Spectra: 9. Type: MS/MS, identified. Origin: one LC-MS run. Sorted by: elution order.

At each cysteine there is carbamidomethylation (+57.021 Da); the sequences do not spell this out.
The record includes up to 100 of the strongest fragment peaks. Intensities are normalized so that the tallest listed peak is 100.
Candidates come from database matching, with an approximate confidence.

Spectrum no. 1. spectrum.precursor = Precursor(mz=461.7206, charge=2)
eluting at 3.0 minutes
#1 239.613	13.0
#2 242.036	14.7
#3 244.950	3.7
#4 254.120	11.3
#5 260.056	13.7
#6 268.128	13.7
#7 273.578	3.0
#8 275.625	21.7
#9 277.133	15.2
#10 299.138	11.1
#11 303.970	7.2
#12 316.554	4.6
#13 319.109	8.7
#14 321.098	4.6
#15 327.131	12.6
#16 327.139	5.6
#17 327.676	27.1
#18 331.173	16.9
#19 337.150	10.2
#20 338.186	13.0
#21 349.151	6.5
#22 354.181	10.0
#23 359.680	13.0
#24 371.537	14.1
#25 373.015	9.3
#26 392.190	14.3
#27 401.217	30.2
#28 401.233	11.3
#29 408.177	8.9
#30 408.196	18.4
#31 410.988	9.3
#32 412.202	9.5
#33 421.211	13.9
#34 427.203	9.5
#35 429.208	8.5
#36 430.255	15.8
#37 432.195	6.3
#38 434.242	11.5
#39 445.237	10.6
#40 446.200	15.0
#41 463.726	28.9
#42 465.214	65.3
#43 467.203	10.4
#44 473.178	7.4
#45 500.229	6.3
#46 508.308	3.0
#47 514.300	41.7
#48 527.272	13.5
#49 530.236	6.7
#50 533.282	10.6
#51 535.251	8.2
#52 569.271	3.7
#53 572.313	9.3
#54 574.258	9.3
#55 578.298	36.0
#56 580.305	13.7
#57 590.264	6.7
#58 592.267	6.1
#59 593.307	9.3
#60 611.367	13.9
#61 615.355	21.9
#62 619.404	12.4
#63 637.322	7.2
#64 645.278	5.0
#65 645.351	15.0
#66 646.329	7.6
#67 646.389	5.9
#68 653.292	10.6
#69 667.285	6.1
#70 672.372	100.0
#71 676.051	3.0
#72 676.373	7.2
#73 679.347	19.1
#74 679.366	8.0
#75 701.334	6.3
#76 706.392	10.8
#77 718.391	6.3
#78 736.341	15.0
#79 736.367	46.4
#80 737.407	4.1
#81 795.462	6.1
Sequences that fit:
- DAGTLGNM[Oxidation]K	0.99
Marked peaks: GNM[Oxidation] internal = 319.109 | b4-H2O = 327.131 | y6-H2O^2+ = 331.173 | y7-H2O^2+ = 359.680 | y4-CH4SO = 401.217 | y3 = 408.196 | LGNM[Oxidation] internal = 432.195 | y4 = 465.214 | y5-CH4SO = 514.300 | y5 = 578.298 | y7-CH4SO = 672.372 | y6 = 679.347 | y7 = 736.367

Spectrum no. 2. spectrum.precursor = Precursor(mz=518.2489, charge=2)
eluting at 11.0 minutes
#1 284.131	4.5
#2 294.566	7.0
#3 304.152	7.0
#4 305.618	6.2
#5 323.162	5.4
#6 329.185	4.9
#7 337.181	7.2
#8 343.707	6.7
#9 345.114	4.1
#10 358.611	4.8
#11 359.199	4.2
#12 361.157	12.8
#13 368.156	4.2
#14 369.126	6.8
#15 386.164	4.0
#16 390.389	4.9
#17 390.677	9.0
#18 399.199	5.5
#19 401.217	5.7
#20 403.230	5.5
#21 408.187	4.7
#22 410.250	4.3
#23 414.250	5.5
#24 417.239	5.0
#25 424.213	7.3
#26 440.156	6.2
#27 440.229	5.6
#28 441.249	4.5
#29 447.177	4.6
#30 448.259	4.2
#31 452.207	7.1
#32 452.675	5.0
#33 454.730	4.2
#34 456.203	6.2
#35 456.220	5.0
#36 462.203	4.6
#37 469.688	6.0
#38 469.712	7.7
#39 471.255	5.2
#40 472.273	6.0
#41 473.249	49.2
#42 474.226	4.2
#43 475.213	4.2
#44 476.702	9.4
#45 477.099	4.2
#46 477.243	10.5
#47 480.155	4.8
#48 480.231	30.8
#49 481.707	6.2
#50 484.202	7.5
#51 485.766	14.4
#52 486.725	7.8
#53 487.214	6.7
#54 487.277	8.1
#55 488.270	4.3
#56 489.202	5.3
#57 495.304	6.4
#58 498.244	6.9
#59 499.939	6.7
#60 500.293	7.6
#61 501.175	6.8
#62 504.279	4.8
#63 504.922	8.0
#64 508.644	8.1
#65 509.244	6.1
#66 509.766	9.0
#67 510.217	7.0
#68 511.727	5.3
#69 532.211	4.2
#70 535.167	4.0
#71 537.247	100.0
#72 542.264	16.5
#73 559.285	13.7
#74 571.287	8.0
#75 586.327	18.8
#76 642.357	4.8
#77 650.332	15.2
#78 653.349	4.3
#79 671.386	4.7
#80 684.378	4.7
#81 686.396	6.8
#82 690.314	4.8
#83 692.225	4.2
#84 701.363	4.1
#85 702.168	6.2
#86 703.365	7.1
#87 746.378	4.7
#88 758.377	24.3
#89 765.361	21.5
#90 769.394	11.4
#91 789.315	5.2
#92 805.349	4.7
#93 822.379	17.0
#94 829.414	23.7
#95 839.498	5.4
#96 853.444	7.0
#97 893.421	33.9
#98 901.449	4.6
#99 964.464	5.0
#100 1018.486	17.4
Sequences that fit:
- AAAGDLGGTM[Oxidation]R	0.99
Marked peaks: LGGT internal = 329.185 | b5-H2O = 368.156 | b5 = 386.164 | y5-CH4SO = 473.249 | y10-NH3^2+ = 474.226 | y4 = 480.231 | parent-H2O^2+ = 509.244 | y5 = 537.247 | y6 = 650.332 | y7-CH4SO = 701.363 | y7 = 765.361 | y8-NH3 = 805.349 | y8 = 822.379 | y9 = 893.421 | y10 = 964.464

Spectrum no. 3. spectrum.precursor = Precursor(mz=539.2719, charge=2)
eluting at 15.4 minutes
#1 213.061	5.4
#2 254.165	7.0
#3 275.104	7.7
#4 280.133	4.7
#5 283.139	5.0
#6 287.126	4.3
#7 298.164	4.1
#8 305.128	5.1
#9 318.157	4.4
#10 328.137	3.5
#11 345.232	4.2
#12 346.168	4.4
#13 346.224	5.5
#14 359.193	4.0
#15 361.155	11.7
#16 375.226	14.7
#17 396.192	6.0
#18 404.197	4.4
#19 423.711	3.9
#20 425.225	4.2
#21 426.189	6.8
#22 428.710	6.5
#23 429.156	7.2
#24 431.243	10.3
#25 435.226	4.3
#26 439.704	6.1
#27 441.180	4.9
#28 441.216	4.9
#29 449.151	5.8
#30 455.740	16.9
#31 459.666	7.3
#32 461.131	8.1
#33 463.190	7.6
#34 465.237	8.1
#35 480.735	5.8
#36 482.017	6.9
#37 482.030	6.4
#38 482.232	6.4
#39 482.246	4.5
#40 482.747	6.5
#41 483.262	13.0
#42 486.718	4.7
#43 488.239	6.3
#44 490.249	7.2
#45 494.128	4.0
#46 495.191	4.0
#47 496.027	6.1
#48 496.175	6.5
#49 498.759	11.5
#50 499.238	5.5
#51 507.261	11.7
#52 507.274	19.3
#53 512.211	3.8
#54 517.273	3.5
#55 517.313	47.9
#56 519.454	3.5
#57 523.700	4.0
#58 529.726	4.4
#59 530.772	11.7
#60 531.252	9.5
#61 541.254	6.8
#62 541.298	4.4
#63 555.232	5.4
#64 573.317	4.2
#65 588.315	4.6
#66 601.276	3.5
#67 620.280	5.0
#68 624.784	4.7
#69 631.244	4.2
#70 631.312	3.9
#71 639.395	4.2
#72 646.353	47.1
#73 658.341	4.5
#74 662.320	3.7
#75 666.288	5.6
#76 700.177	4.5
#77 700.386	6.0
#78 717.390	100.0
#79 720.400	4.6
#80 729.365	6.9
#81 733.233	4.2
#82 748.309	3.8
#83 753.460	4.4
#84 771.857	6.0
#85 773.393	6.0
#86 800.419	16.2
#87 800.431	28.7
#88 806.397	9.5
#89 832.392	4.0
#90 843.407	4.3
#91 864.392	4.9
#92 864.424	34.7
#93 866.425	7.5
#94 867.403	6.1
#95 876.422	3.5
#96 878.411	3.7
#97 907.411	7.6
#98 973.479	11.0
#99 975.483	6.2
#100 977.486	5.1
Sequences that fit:
- NVM[Oxidation]AETAGIR	0.99
Marked peaks: y7^2+ = 359.193 | b3 = 361.155 | y8-H2O^2+ = 423.711 | y9^2+ = 482.246 | parent-CH4SO^2+ = 507.274 | y5 = 517.313 | y6 = 646.353 | y7 = 717.390 | y8-CH4SO = 800.431 | y8 = 864.424

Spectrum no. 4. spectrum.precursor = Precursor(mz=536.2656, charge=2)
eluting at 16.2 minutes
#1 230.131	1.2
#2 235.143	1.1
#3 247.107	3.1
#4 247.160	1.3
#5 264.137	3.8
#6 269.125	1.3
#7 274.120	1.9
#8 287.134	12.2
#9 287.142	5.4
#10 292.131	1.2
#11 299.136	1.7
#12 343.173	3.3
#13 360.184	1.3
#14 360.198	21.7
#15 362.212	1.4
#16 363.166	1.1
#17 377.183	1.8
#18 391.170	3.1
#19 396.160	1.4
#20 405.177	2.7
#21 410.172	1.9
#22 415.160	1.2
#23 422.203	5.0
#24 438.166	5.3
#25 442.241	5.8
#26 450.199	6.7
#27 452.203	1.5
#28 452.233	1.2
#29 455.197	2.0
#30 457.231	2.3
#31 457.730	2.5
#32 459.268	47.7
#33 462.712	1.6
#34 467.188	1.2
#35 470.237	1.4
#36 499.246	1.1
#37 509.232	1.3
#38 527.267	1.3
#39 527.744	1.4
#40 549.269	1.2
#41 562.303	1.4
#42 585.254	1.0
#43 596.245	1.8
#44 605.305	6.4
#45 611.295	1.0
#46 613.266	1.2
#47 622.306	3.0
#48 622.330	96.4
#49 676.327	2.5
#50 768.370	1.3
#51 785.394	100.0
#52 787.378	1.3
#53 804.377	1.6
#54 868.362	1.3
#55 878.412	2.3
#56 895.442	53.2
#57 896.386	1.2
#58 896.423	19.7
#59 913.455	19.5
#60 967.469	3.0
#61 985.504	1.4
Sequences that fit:
- SAQYYVNAR	0.99
Marked peaks: QY-CO internal = 264.137 | b3-H2O = 269.125 | b3 = 287.134 | QY internal = 292.131 | y3-NH3 = 343.173 | y3 = 360.198 | AQY internal = 363.166 | YVN internal = 377.183 | a4 = 422.203 | y4-NH3 = 442.241 | b4 = 450.199 | y7^2+ = 457.231 | y7^2+ M+1 = 457.730 | y4 = 459.268 | y5-NH3 = 605.305 | b5 = 613.266 | y5 = 622.330 | y6-NH3 = 768.370 | y6 = 785.394 | y7-NH3 = 896.423 | y7 = 913.455 | y8-NH3 = 967.469

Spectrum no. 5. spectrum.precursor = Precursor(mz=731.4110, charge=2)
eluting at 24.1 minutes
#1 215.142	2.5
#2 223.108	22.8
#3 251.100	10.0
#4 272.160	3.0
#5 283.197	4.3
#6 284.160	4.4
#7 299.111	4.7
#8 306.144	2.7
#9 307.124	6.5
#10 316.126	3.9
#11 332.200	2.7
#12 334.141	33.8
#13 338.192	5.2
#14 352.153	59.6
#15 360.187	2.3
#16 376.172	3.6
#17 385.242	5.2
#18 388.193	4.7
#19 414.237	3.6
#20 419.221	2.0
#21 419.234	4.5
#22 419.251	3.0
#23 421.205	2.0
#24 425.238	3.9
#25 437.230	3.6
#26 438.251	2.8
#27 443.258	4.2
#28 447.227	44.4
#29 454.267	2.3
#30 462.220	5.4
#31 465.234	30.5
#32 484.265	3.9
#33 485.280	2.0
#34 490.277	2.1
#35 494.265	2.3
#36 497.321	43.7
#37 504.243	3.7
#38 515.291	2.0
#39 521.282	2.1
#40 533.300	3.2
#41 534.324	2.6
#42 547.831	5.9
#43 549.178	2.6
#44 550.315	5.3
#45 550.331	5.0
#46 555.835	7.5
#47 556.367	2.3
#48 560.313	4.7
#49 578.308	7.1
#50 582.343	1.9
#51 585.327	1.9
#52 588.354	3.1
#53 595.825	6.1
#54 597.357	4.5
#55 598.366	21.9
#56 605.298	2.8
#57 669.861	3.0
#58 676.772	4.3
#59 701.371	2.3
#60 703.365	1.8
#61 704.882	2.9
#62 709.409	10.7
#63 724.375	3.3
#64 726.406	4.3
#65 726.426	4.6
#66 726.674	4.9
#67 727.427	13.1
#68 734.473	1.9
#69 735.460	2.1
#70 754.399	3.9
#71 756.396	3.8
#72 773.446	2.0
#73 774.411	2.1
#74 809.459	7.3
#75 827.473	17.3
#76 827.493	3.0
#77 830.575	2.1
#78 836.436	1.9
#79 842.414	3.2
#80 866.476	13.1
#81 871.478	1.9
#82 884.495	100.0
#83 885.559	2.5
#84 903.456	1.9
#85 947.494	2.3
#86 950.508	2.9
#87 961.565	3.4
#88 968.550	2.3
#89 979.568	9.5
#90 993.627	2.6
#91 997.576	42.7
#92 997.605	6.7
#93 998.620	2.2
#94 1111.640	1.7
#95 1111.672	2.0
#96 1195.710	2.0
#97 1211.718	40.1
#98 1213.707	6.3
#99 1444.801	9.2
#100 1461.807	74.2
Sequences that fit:
- SYTLIGTQTPRPK	0.99
Marked peaks: a2 = 223.108 | b2 = 251.100 | IGT internal = 272.160 | b3-H2O = 334.141 | b3 = 352.153 | TLIG internal = 385.242 | y7^2+ = 414.237 | b4-H2O = 447.227 | b4 = 465.234 | y4 = 497.321 | y10^2+ = 555.835 | b5-H2O = 560.313 | b5 = 578.308 | y11-H2O^2+ = 597.357 | y5 = 598.366 | y6-NH3 = 709.409 | y6 = 726.426 | y7-H2O = 809.459 | y7 = 827.473 | y8-H2O = 866.476 | y8 = 884.495 | b9-H2O = 947.494 | y9-H2O = 979.568 | y9 = 997.576 | y11 = 1211.718 | parent = 1461.807

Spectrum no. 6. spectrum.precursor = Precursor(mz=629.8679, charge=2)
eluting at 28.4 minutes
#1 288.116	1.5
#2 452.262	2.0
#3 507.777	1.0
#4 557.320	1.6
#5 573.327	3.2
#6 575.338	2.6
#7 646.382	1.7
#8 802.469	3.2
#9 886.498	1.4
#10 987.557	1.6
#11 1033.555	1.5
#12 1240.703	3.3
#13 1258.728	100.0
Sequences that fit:
- LLETGVAFRPR	0.90
Marked peaks: y8^2+ = 452.262 | y9-H2O^2+ = 507.777 | y10^2+ = 573.327 | y4 = 575.338 | y5 = 646.382 | y7 = 802.469 | y8-NH3 = 886.498 | b9 = 987.557 | parent = 1258.728

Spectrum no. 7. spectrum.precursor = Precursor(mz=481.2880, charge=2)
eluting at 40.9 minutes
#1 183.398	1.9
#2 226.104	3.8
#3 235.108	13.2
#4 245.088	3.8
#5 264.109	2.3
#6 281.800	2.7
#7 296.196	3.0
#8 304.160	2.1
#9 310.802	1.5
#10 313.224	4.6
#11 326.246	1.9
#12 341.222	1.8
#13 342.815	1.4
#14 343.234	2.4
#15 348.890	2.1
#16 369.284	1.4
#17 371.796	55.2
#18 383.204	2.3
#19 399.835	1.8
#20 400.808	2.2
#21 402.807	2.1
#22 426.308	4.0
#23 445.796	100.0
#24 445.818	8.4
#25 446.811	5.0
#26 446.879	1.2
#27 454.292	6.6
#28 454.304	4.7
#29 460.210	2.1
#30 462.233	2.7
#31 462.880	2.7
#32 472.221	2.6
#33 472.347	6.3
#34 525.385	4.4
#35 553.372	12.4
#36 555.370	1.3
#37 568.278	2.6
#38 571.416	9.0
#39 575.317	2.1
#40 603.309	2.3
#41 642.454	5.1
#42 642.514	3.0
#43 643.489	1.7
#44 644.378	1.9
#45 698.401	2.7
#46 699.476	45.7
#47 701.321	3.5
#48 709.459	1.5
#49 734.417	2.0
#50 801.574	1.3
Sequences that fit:
- DFGAVILVK	0.99
Marked peaks: a2 = 235.108 | b2-H2O = 245.088 | b5-H2O = 472.221 | y4 = 472.347 | y5 = 571.416 | a6 = 575.317 | b6 = 603.309 | y6 = 642.454 | y7 = 699.476

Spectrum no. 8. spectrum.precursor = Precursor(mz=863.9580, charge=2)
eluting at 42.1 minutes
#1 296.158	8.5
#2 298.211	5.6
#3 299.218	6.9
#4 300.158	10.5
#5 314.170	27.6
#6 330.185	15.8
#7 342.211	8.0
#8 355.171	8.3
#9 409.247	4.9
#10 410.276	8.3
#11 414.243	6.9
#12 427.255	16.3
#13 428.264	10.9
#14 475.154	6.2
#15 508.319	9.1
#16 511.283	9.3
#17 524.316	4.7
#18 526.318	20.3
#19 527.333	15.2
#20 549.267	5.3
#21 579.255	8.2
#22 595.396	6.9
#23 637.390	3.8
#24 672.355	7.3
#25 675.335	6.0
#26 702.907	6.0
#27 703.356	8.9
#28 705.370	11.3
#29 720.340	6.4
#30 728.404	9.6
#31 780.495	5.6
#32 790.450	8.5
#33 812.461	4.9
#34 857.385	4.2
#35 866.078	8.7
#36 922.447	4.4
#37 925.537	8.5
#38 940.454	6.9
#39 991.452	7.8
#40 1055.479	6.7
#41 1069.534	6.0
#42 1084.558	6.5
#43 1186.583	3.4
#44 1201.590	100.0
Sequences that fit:
- EALLVPLGGAMQEAAEK	0.90
Marked peaks: b3-H2O = 296.158 | ALL internal = 298.211 | b3 = 314.170 | b4-H2O = 409.247 | b4 = 427.255 | b5-H2O = 508.319 | b5 = 526.318 | y6 = 675.335 | y10 = 991.452 | y12 = 1201.590

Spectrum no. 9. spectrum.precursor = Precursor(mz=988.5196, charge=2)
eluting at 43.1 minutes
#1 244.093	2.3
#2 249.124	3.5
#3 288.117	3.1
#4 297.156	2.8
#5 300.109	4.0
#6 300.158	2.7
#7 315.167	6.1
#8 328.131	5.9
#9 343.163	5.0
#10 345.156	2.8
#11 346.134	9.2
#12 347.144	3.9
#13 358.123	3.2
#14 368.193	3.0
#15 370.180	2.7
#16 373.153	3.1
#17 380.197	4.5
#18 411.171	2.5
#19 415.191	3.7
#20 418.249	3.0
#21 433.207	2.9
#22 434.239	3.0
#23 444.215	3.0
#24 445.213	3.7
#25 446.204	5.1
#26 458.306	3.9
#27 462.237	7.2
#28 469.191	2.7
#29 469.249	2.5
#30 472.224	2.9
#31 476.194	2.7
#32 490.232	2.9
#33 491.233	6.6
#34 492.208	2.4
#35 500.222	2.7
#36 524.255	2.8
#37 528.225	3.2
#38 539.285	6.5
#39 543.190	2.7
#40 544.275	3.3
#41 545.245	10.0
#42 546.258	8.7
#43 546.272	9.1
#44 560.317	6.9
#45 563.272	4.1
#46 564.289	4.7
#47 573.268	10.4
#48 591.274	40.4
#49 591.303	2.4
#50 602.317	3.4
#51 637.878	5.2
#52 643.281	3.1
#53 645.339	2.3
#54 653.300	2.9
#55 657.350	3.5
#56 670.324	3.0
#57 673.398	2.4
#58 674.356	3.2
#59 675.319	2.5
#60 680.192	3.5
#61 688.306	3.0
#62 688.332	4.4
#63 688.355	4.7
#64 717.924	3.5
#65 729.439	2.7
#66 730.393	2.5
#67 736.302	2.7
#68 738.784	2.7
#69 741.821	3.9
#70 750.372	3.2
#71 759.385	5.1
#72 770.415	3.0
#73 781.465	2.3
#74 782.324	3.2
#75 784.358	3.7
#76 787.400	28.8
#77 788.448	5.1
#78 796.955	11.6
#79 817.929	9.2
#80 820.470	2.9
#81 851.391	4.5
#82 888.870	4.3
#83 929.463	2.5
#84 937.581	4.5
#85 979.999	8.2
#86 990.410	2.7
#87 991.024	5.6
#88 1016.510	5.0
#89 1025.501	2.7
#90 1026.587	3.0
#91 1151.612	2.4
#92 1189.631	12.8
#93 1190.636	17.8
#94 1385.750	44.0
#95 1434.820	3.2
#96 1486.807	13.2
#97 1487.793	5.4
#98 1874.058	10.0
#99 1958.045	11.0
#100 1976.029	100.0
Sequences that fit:
- GGEVFTPVPNGTFLNGITR	0.99
Marked peaks: b3 = 244.093 | a4 = 315.167 | b4 = 343.163 | VPNG internal = 368.193 | GEVF internal = 433.207 | a5 = 462.237 | b5-H2O = 472.224 | b5 = 490.232 | y5 = 560.317 | b6-H2O = 573.268 | b6 = 591.274 | b7-H2O = 670.324 | y6 = 673.398 | b7 = 688.332 | b8 = 787.400 | y7 = 820.470 | parent-NH3^2+ = 979.999 | y11 = 1189.631 | y11 M+1 = 1190.636 | y13 = 1385.750 | y14 = 1486.807 | parent = 1976.029

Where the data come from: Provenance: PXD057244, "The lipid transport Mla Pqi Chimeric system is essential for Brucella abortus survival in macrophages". Material from Brucella abortus was analysed. Sample details: material: cell lysate; extract: Strep-tag affinity pull-down of MpcA (MagStrep XT beads). The protein sample was treated with trypsin for digestion. Source instrument: timsTOF Pro.